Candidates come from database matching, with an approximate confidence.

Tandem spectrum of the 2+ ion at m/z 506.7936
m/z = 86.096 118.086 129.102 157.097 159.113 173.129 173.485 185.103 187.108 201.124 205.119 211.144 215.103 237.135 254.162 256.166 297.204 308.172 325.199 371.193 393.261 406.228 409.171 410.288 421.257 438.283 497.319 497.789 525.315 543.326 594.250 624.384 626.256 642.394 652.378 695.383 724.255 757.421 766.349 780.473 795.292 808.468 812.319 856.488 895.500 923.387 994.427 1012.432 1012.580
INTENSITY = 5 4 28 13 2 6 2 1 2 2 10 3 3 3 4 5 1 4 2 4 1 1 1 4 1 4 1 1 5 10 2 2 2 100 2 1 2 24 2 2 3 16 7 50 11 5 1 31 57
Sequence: GVVDPRAISV (99%)
Chemical formula: C44H77N13O14 | Calculated monoisotopic mass: 1011.5713 Da | Mass error: +1.3 ppm | Bond coverage: 6 of 9 | Neutral mass: 1011.573 Da
Matched peaks:
mz,ion
86.096,imm. L/I
118.086,y1
129.102,a2
157.097,b2
173.129,int. IS-28
187.108,y2-18
201.124,int. IS
205.119,y2
215.103,int. VD
254.162,int. PR
256.166,b3
325.199,int. PRA
371.193,b4
438.283,int. PRAI
497.789,parent-18^2
525.315,int. PRAIS
624.384,y6-18
642.394,y6
695.383,b7
757.421,y7
780.473,a8
808.468,b8
856.488,y8
895.500,b9
1012.580,parent

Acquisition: Source species: Homo sapiens. Experimental condition: run type: fraction series; strain: SK-N-MC expressing HLA-A*02:01; material: cells; health: Ewing sarcoma; treatment: untreated; extract: HLA class I peptides (bb7.2 immunoprecipitation); fraction: 8. No enzymatic digestion preceded the measurement of these peptides. MS used: Orbitrap Fusion.